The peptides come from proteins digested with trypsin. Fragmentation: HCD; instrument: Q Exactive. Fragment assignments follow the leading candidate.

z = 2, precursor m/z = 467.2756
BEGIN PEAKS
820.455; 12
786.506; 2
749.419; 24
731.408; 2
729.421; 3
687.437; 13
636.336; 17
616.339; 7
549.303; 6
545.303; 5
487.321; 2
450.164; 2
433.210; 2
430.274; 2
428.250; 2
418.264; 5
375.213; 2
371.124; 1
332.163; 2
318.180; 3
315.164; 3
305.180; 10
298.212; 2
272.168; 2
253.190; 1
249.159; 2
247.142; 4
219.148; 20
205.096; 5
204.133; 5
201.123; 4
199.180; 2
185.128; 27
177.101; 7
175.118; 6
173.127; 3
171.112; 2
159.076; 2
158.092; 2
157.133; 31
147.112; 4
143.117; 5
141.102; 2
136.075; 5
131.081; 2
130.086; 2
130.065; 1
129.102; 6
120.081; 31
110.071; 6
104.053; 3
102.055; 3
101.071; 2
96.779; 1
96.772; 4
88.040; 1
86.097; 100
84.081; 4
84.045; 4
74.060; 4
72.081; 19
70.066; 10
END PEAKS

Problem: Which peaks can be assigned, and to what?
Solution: 147.112 [y1], 204.133 [y2], 305.180 [y3], 418.264 [y4], 549.303 [y5], 636.336 [y6], 749.419 [y7], 375.213 [y7(2+)], 820.455 [y8], 185.128 [b2], 298.212 [b3], 129.102 [y1-H2O], 130.086 [y1-NH3], 201.123 [y4-NH3(2+)], 731.408 [y7-H2O], 157.133 [a2], 131.081 [internal-TG-CO], 159.076 [internal-TG], 332.163 [internal-LSM], 433.210 [internal-SMLT], 74.060 [immonium T], 84.081 [immonium K-NH3], 86.097 [immonium L/I], 104.053 [immonium M]

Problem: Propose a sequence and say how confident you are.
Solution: LALSMLTGK (99%)

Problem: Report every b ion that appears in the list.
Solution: b2 and b3.